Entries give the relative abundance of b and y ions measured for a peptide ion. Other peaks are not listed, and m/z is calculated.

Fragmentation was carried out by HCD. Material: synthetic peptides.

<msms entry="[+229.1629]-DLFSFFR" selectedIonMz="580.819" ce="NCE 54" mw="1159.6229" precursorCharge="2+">
<ms2>
  <p x="345.197" abundance="1000" assignment="b1"/>
  <p x="458.281" abundance="430" assignment="b2"/>
  <p x="175.119" abundance="420" assignment="y1"/>
  <p x="605.350" abundance="150" assignment="b3"/>
  <p x="322.187" abundance="50" assignment="y2"/>
  <p x="692.382" abundance="40" assignment="b4"/>
  <p x="469.256" abundance="20" assignment="y3"/>
  <p x="556.288" abundance="20" assignment="y4"/>
  <p x="816.440" abundance="20" assignment="y6"/>
</ms2>
</msms>

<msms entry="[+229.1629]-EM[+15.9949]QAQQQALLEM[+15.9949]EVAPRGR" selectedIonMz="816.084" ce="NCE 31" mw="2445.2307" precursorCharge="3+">
<ms2>
  <p x="328.204" abundance="1000" assignment="y6++"/>
  <p x="466.243" abundance="1000" assignment="y8++"/>
  <p x="833.402" abundance="1000" assignment="b5"/>
  <p x="232.140" abundance="500" assignment="y2"/>
  <p x="243.151" abundance="500" assignment="y4++"/>
  <p x="359.213" abundance="500" assignment="b1"/>
  <p x="705.344" abundance="500" assignment="b4"/>
  <p x="1160.557" abundance="500" assignment="b8"/>
</ms2>
</msms>

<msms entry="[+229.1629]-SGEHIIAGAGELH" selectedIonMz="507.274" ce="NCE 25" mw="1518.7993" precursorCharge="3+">
<ms2>
  <p x="320.666" abundance="1000" assignment="b4++"/>
  <p x="377.208" abundance="810" assignment="b5++"/>
  <p x="156.077" abundance="660" assignment="y1"/>
  <p x="654.321" abundance="460" assignment="y7"/>
  <p x="640.325" abundance="450" assignment="b4"/>
  <p x="767.405" abundance="410" assignment="y8"/>
  <p x="433.750" abundance="370" assignment="b6++"/>
  <p x="583.283" abundance="270" assignment="y6"/>
  <p x="469.269" abundance="220" assignment="b7++"/>
  <p x="626.330" abundance="190" assignment="b11++"/>
  <p x="503.266" abundance="180" assignment="b3"/>
  <p x="269.161" abundance="120" assignment="y2"/>
  <p x="497.780" abundance="100" assignment="b8++"/>
  <p x="682.872" abundance="100" assignment="b12++"/>
  <p x="533.298" abundance="70" assignment="b9++"/>
  <p x="753.409" abundance="60" assignment="b5"/>
  <p x="561.809" abundance="50" assignment="b10++"/>
  <p x="455.225" abundance="40" assignment="y4"/>
  <p x="526.262" abundance="30" assignment="y5"/>
  <p x="880.489" abundance="30" assignment="y9"/>
  <p x="384.206" abundance="20" assignment="y8++"/>
</ms2>
</msms>

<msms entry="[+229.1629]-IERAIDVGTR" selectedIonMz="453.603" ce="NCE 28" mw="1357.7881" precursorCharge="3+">
<ms2>
  <p x="464.277" abundance="1000" assignment="b6++"/>
  <p x="432.257" abundance="739" assignment="y4"/>
  <p x="547.283" abundance="250" assignment="y5"/>
  <p x="175.119" abundance="228" assignment="y1"/>
  <p x="592.845" abundance="185" assignment="b9++"/>
  <p x="314.703" abundance="174" assignment="b3++"/>
  <p x="444.257" abundance="152" assignment="y8++"/>
  <p x="542.322" abundance="141" assignment="b8++"/>
  <p x="333.188" abundance="130" assignment="y3"/>
  <p x="472.297" abundance="98" assignment="b2"/>
  <p x="731.405" abundance="76" assignment="y7"/>
  <p x="660.367" abundance="65" assignment="y6"/>
  <p x="343.254" abundance="54" assignment="b1"/>
  <p x="350.221" abundance="43" assignment="b4++"/>
  <p x="513.811" abundance="43" assignment="b7++"/>
  <p x="406.763" abundance="22" assignment="b5++"/>
  <p x="508.778" abundance="22" assignment="y9++"/>
</ms2>
</msms>

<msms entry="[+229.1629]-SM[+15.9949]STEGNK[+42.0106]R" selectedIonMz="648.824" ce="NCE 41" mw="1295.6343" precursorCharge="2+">
<ms2>
  <p x="175.119" abundance="1000" assignment="y1"/>
  <p x="516.289" abundance="950" assignment="y4"/>
  <p x="746.379" abundance="540" assignment="y6"/>
  <p x="317.202" abundance="500" assignment="b1"/>
  <p x="833.411" abundance="410" assignment="y7"/>
  <p x="645.331" abundance="400" assignment="y5"/>
  <p x="345.224" abundance="170" assignment="y2"/>
  <p x="459.267" abundance="110" assignment="y3"/>
  <p x="781.360" abundance="90" assignment="b5"/>
  <p x="952.424" abundance="80" assignment="b7"/>
  <p x="464.238" abundance="70" assignment="b2"/>
  <p x="652.317" abundance="60" assignment="b4"/>
</ms2>
</msms>

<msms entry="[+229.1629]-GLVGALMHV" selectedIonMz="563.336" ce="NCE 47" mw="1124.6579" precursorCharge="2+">
<ms2>
  <p x="627.403" abundance="1000" assignment="b5"/>
  <p x="556.366" abundance="890" assignment="b4"/>
  <p x="400.276" abundance="410" assignment="b2"/>
  <p x="255.145" abundance="380" assignment="y2"/>
  <p x="499.344" abundance="270" assignment="b3"/>
  <p x="740.487" abundance="230" assignment="b6"/>
  <p x="287.192" abundance="200" assignment="b1"/>
  <p x="386.186" abundance="20" assignment="y3"/>
  <p x="871.527" abundance="20" assignment="b7"/>
</ms2>
</msms>

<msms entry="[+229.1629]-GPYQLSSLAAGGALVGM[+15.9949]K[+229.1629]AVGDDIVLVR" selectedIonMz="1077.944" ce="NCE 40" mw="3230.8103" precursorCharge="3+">
<ms2>
  <p x="1056.605" abundance="1000" assignment="y10"/>
  <p x="675.366" abundance="900" assignment="b4"/>
  <p x="599.424" abundance="870" assignment="y5"/>
  <p x="714.451" abundance="620" assignment="y6"/>
  <p x="175.119" abundance="550" assignment="y1"/>
  <p x="962.514" abundance="540" assignment="b7"/>
  <p x="788.450" abundance="420" assignment="b5"/>
  <p x="1146.636" abundance="410" assignment="b9"/>
  <p x="1075.599" abundance="370" assignment="b8"/>
  <p x="875.482" abundance="350" assignment="b6"/>
  <p x="547.308" abundance="340" assignment="b3"/>
  <p x="287.192" abundance="320" assignment="b1"/>
  <p x="886.499" abundance="320" assignment="y8"/>
  <p x="1217.673" abundance="240" assignment="b10"/>
  <p x="985.568" abundance="180" assignment="y9"/>
  <p x="1402.753" abundance="180" assignment="b13"/>
  <p x="1331.716" abundance="150" assignment="b12"/>
  <p x="707.435" abundance="130" assignment="y11++"/>
  <p x="486.340" abundance="120" assignment="y4"/>
  <p x="1274.694" abundance="120" assignment="b11"/>
  <p x="387.271" abundance="110" assignment="y3"/>
  <p x="1515.837" abundance="100" assignment="b14"/>
  <p x="274.187" abundance="90" assignment="y2"/>
  <p x="1413.863" abundance="70" assignment="y11"/>
  <p x="829.478" abundance="60" assignment="y7"/>
  <p x="384.244" abundance="40" assignment="b2"/>
  <p x="858.998" abundance="40" assignment="y14++"/>
</ms2>
</msms>

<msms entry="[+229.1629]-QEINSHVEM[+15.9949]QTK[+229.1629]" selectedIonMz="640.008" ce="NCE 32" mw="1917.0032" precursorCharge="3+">
<ms2>
  <p x="469.748" abundance="1000" assignment="b6++"/>
  <p x="583.804" abundance="613" assignment="b8++"/>
  <p x="519.282" abundance="516" assignment="b7++"/>
  <p x="881.460" abundance="516" assignment="y5"/>
  <p x="801.430" abundance="452" assignment="b5"/>
  <p x="477.323" abundance="323" assignment="y2"/>
  <p x="605.382" abundance="290" assignment="y3"/>
  <p x="376.276" abundance="194" assignment="y1"/>
  <p x="657.321" abundance="194" assignment="b9++"/>
  <p x="752.417" abundance="194" assignment="y4"/>
  <p x="714.398" abundance="161" assignment="b4"/>
  <p x="938.489" abundance="161" assignment="b6"/>
  <p x="980.528" abundance="129" assignment="y6"/>
  <p x="721.351" abundance="97" assignment="b10++"/>
  <p x="487.271" abundance="65" assignment="b2"/>
  <p x="559.297" abundance="65" assignment="y7++"/>
  <p x="600.355" abundance="65" assignment="b3"/>
  <p x="376.712" abundance="32" assignment="y4++"/>
  <p x="490.768" abundance="32" assignment="y6++"/>
  <p x="602.813" abundance="32" assignment="y8++"/>
  <p x="1037.558" abundance="32" assignment="b7"/>
</ms2>
</msms>

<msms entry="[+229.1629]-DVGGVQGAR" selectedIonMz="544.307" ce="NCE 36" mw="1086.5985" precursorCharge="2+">
<ms2>
  <p x="743.416" abundance="1000" assignment="y8"/>
  <p x="175.119" abundance="790" assignment="y1"/>
  <p x="345.197" abundance="590" assignment="b1"/>
  <p x="558.308" abundance="340" assignment="b4"/>
  <p x="657.377" abundance="340" assignment="b5"/>
  <p x="644.347" abundance="240" assignment="y7"/>
  <p x="913.494" abundance="200" assignment="b8"/>
  <p x="785.435" abundance="180" assignment="b6"/>
  <p x="842.457" abundance="180" assignment="b7"/>
  <p x="501.287" abundance="70" assignment="b3"/>
  <p x="444.266" abundance="60" assignment="b2"/>
  <p x="303.178" abundance="50" assignment="y3"/>
  <p x="431.236" abundance="50" assignment="y4"/>
</ms2>
</msms>

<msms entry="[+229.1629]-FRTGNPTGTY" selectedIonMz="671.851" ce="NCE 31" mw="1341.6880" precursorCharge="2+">
<ms2>
  <p x="581.314" abundance="1000" assignment="b9++"/>
  <p x="530.790" abundance="716" assignment="b8++"/>
  <p x="805.452" abundance="631" assignment="b5"/>
  <p x="502.280" abundance="579" assignment="b7++"/>
  <p x="403.230" abundance="442" assignment="b5++"/>
  <p x="538.251" abundance="432" assignment="y5"/>
  <p x="182.081" abundance="389" assignment="y1"/>
  <p x="283.129" abundance="295" assignment="y2"/>
  <p x="1060.574" abundance="295" assignment="b8"/>
  <p x="451.756" abundance="274" assignment="b6++"/>
  <p x="1003.552" abundance="179" assignment="b7"/>
  <p x="691.409" abundance="105" assignment="b4"/>
  <p x="966.464" abundance="105" assignment="y9"/>
  <p x="1161.621" abundance="84" assignment="b9"/>
  <p x="533.340" abundance="74" assignment="b2"/>
  <p x="377.239" abundance="63" assignment="b1"/>
  <p x="340.150" abundance="42" assignment="y3"/>
  <p x="634.387" abundance="32" assignment="b3"/>
  <p x="810.363" abundance="21" assignment="y8"/>
</ms2>
</msms>

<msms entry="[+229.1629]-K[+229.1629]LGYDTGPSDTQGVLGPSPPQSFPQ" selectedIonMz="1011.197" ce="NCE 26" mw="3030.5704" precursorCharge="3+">
<ms2>
  <p x="244.129" abundance="1000" assignment="y2"/>
  <p x="996.046" abundance="470" assignment="b15++"/>
  <p x="939.504" abundance="390" assignment="b14++"/>
  <p x="1116.599" abundance="320" assignment="b18++"/>
  <p x="800.394" abundance="220" assignment="y7"/>
  <p x="1024.557" abundance="200" assignment="b16++"/>
  <p x="889.970" abundance="140" assignment="b13++"/>
  <p x="391.198" abundance="80" assignment="y3"/>
  <p x="1394.732" abundance="80" assignment="b23++"/>
  <p x="147.076" abundance="70" assignment="y1"/>
  <p x="746.906" abundance="70" assignment="b10++"/>
  <p x="1041.500" abundance="70" assignment="y10"/>
  <p x="861.459" abundance="60" assignment="b12++"/>
  <p x="1321.197" abundance="50" assignment="b22++"/>
  <p x="797.430" abundance="40" assignment="b11++"/>
  <p x="1035.624" abundance="40" assignment="b5"/>
  <p x="1277.681" abundance="40" assignment="b21++"/>
  <p x="984.479" abundance="30" assignment="y9"/>
  <p x="518.316" abundance="20" assignment="b5++"/>
  <p x="597.350" abundance="20" assignment="b7++"/>
  <p x="1136.672" abundance="20" assignment="b6"/>
  <p x="1154.584" abundance="20" assignment="y11"/>
</ms2>
</msms>

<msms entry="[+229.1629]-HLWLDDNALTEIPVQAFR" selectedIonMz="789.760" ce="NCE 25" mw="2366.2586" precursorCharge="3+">
<ms2>
  <p x="597.809" abundance="1000" assignment="b8++"/>
  <p x="717.404" abundance="950" assignment="y6"/>
  <p x="562.290" abundance="400" assignment="b7++"/>
  <p x="1060.579" abundance="340" assignment="y9"/>
  <p x="769.396" abundance="210" assignment="b11++"/>
  <p x="830.488" abundance="180" assignment="y7"/>
  <p x="959.531" abundance="180" assignment="y8"/>
  <p x="654.351" abundance="170" assignment="b9++"/>
  <p x="704.875" abundance="140" assignment="b10++"/>
  <p x="359.206" abundance="120" assignment="y6++"/>
  <p x="1173.663" abundance="100" assignment="y10"/>
  <p x="1194.610" abundance="90" assignment="b8"/>
  <p x="505.269" abundance="80" assignment="b6++"/>
  <p x="666.393" abundance="50" assignment="b3"/>
  <p x="779.477" abundance="50" assignment="b4"/>
  <p x="1307.695" abundance="50" assignment="b9"/>
  <p x="480.313" abundance="40" assignment="b2"/>
  <p x="415.748" abundance="30" assignment="y7++"/>
  <p x="521.283" abundance="30" assignment="y4"/>
  <p x="825.938" abundance="30" assignment="b12++"/>
  <p x="894.503" abundance="30" assignment="b5"/>
  <p x="1009.530" abundance="30" assignment="b6"/>
  <p x="1123.573" abundance="30" assignment="b7"/>
  <p x="175.119" abundance="20" assignment="y1"/>
  <p x="322.187" abundance="20" assignment="y2"/>
  <p x="367.229" abundance="20" assignment="b1"/>
  <p x="390.242" abundance="20" assignment="b4++"/>
  <p x="393.224" abundance="20" assignment="y3"/>
  <p x="447.755" abundance="20" assignment="b5++"/>
  <p x="620.352" abundance="20" assignment="y5"/>
  <p x="1244.700" abundance="20" assignment="y11"/>
  <p x="1537.785" abundance="20" assignment="b11"/>
  <p x="333.700" abundance="10" assignment="b3++"/>
  <p x="1650.869" abundance="10" assignment="b12"/>
</ms2>
</msms>

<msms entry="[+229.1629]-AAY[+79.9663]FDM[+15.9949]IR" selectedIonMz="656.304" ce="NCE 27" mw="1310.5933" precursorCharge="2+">
<ms2>
  <p x="877.369" abundance="1000" assignment="b5"/>
  <p x="435.238" abundance="770" assignment="y3"/>
  <p x="175.119" abundance="500" assignment="y1"/>
  <p x="301.207" abundance="310" assignment="b1"/>
  <p x="1137.489" abundance="250" assignment="b7"/>
  <p x="1024.405" abundance="210" assignment="b6"/>
  <p x="288.203" abundance="180" assignment="y2"/>
  <p x="1011.401" abundance="170" assignment="y7"/>
  <p x="372.244" abundance="90" assignment="b2"/>
  <p x="762.343" abundance="70" assignment="b4"/>
</ms2>
</msms>